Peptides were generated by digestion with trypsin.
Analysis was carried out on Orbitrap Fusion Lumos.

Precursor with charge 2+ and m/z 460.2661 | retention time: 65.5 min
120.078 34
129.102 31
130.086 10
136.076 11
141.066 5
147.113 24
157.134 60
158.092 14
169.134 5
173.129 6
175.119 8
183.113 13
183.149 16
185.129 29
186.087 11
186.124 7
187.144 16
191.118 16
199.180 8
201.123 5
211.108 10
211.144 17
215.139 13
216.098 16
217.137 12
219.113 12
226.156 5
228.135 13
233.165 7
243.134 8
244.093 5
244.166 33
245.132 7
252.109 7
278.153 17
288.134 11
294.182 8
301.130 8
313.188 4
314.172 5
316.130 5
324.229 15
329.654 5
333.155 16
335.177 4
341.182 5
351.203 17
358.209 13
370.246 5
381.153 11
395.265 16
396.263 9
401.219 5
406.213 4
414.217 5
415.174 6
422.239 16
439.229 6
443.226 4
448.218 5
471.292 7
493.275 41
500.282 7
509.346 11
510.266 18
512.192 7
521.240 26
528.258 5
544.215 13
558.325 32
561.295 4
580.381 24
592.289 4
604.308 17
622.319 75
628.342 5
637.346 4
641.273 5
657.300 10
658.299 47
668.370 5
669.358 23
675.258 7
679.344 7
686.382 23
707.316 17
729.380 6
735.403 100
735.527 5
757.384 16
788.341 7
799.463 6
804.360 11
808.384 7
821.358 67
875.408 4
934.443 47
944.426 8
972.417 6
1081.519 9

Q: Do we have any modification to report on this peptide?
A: None to report.

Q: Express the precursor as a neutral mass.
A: M = (m/z − 1.00728) × 2 = 918.518 Da.

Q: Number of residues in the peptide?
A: 9 residues long.

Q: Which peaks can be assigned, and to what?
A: 735.403 [y7] | 622.319 [y6] | 157.134 [a2] | 493.275 [y5] | 129.102 [y1-H2O] | 185.129 [b2] | 147.113 [y1] | 351.203 [y3] | 604.308 [y6-H2O] | 422.239 [y4] | 130.086 [y1-NH3] | 294.182 [y2] | 314.172 [internal-IEA]

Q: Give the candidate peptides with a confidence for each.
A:
  ALIEAAGFK (confidence 0.99)
Likely co-fragmented peptide: GKPIIALQSINPK (3+), giving 186.124 [b2] | 244.166 [y2] | 358.209 [y3] | 396.263 [b4] | 471.292 [y4] | 509.346 [b5] | 558.325 [y5] | 580.381 [b6] | 686.382 [y6] | 799.463 [y7]